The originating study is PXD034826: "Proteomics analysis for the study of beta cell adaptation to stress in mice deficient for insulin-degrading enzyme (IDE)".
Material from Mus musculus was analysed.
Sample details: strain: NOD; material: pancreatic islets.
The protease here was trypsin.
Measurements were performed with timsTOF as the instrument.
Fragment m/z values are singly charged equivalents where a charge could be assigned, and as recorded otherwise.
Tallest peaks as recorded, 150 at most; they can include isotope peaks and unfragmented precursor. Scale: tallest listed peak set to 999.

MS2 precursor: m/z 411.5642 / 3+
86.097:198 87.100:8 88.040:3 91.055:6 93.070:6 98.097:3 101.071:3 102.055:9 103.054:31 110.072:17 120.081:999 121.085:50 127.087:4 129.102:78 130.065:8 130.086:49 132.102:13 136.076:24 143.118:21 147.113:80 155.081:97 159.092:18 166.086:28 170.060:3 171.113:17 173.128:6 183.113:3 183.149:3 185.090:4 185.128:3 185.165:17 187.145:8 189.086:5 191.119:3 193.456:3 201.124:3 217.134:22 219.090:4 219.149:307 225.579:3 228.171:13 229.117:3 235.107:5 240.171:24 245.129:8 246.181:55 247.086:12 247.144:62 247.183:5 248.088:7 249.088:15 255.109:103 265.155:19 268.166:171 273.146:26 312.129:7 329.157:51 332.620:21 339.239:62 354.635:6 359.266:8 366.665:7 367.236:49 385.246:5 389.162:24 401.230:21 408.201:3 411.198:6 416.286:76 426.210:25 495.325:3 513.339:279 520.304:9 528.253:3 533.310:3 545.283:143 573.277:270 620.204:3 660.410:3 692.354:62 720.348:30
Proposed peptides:
- [+57.0215]-DRPFFPGLVK, 0.65
- anything else, 0.35
Fragment matches:
147.113 → y1
246.181 → y2
359.266 → y3
416.286 → y4
513.339 → y5
660.410 → y6
329.157 → b2
426.210 → b3
573.277 → b4
720.348 → b5
129.102 → y1-H2O
130.086 → y1-NH3
228.171 → y2-H2O
312.129 → b2-NH3
408.201 → b3-H2O
545.283 → a4
692.354 → a5
127.087 → internal PG-CO
143.118 → internal GL-CO
155.081 → internal PG
171.113 → internal GL
217.134 → internal PF-CO
245.129 → internal PF
268.166 → internal PGL
367.236 → internal PGLV
401.230 → internal RPF
86.097 → immonium L/I
88.040 → immonium D
120.081 → immonium F
87.100 → immonium L/I isotope
121.085 → immonium F isotope
247.183 → y2 isotope